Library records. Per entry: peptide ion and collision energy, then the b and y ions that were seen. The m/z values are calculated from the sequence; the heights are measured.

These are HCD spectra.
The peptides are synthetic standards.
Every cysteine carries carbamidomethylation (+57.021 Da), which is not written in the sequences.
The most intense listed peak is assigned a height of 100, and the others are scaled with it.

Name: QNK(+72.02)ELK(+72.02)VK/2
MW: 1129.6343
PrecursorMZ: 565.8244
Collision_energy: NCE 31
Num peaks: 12
147.113 100 y1
243.109 25 b2
246.181 93 y2
444.774 27 y6 2+
446.297 95 y3
559.381 100 y4
572.267 2 b4
688.424 82 y5
885.468 2 b6
888.540 47 y6
984.536 4 b7
1002.583 13 y7

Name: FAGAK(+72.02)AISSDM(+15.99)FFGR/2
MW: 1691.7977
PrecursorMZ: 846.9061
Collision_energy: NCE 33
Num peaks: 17
175.119 29 y1
219.113 30 b2
232.140 15 y2
276.134 55 b3
347.171 19 b4
379.209 9 y3
453.240 9 b9 2+
547.287 15 b5
618.325 18 b6
673.313 21 y5
788.340 10 y6
875.372 25 y7
962.404 100 y8
1075.488 60 y9
1146.525 76 y10
1346.641 19 y11
1474.699 16 y13

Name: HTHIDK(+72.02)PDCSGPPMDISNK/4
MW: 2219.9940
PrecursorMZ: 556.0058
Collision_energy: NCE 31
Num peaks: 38
147.113 49 y1
239.114 4 b2
245.132 5 b4 2+
261.156 8 y2
288.653 1 y5 2+
301.156 7 b7 3+
339.498 20 b8 3+
348.188 15 y3
354.173 2 y6 2+
376.173 7 b3
402.700 28 y7 2+
402.704 28 b6 2+
451.226 21 y8 2+
451.230 21 b7 2+
461.272 19 y4
479.737 2 y9 2+
489.257 23 b4
505.561 3 b13 3+
508.743 31 b8 2+
523.253 7 y10 2+
549.241 1 b14 3+
576.299 12 y5
588.759 4 b9 2+
603.268 2 y11 2+
604.284 8 b5
625.278 11 b16 3+
660.782 5 y12 2+
660.786 5 b11 2+
695.319 1 y18 3+
707.339 23 y6
757.838 1 b13 2+
804.392 100 y7
804.400 100 b6
901.445 9 y8
901.453 9 b7
991.951 4 y17 2+
1016.480 3 b8
1045.498 5 y10

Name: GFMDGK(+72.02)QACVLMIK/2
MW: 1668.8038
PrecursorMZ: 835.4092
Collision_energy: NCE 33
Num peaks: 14
147.113 95 y1
205.097 100 b2
260.197 83 y2
336.138 14 b3
391.237 95 y3
451.165 16 b4
481.762 3 y8 2+
504.321 88 y4
508.186 5 b5
603.390 31 y5
610.331 4 y10 2+
708.302 11 b6
806.898 3 y13 2+
1219.654 23 y10

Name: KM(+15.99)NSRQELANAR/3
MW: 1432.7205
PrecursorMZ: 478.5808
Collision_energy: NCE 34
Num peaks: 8
175.119 100 y1
276.138 54 b2
360.199 28 y3
431.236 79 y4
479.265 91 y8 2+
544.320 16 y5
579.802 33 y10 2+
801.421 14 y7

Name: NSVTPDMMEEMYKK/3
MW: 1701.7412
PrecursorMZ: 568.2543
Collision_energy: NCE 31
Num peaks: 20
147.113 100 y1
202.082 26 b2
275.208 11 y2
301.151 8 b3
402.198 7 b4
414.202 6 y6 2+
438.271 4 y3
479.722 11 y7 2+
545.242 2 y8 2+
602.756 8 y9 2+
651.282 44 y10 2+
698.354 24 y5
701.806 31 y11 2+
751.340 11 y12 2+
827.397 19 y6
958.437 66 y7
1089.478 9 y8
1204.505 11 y9
1301.557 6 y10
1402.605 3 y11

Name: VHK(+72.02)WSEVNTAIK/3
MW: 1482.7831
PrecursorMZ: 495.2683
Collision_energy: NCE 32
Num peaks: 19
147.113 100 y1
237.135 22 b2
260.197 38 y2
331.234 12 y3
355.685 5 b5 2+
420.206 9 b6 2+
432.282 5 y4
437.251 33 b3
524.277 9 y9 2+
546.325 39 y5
612.804 9 b10 2+
623.330 7 b4
624.335 15 y10 2+
645.393 51 y6
710.362 15 b5
774.436 25 y7
839.405 2 b6
861.468 8 y8
1052.516 4 b8

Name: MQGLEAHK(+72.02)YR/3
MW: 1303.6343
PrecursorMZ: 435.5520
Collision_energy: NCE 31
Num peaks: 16
175.119 73 y1
260.106 20 b2
317.128 4 b3
338.182 55 y2
373.701 41 y5 2+
430.212 1 b4
438.222 26 y6 2+
494.764 12 y7 2+
523.275 100 y8 2+
538.298 66 y3
587.304 4 y9 2+
675.357 42 y4
746.394 31 y5
875.437 21 y6
988.521 7 y7
1045.542 1 y8

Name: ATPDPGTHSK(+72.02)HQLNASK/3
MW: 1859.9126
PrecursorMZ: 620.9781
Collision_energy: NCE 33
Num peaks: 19
147.113 3 y1
173.092 11 b2
234.145 4 y2
305.182 4 y3
419.225 4 y4
532.309 3 y5
542.791 1 y9 2+
611.320 3 y10 2+
660.367 4 y6
661.844 2 y11 2+
690.355 4 y12 2+
721.855 2 b13 2+
738.881 100 y13 2+
796.395 7 y14 2+
797.426 5 y7
844.921 12 y15 2+
997.543 2 y8
1084.575 4 y9
1221.633 1 y10

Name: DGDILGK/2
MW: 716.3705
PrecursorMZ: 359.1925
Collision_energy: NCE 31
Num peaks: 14
147.113 22 y1
173.056 39 b2
204.134 100 y2
215.655 3 y4 2+
273.168 1 y5 2+
288.083 39 b3
301.679 1 y6 2+
317.218 67 y3
401.167 7 b4
430.302 42 y4
514.251 1 b5
545.329 36 y5
571.272 1 b6
602.351 20 y6

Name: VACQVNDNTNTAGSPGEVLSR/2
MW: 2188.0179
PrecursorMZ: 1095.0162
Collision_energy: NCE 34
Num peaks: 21
171.113 7 b2
175.119 17 y1
262.151 25 y2
331.143 20 b3
375.235 20 y3
459.202 31 b4
474.303 17 y4
558.270 10 b5
660.367 7 y6
757.420 100 y7
844.452 18 y8
901.474 62 y9
972.511 36 y10
1073.559 21 y11
1187.601 36 y12
1288.649 20 y13
1402.692 27 y14
1517.719 21 y15
1631.762 39 y16
1730.830 12 y17
1858.889 6 y18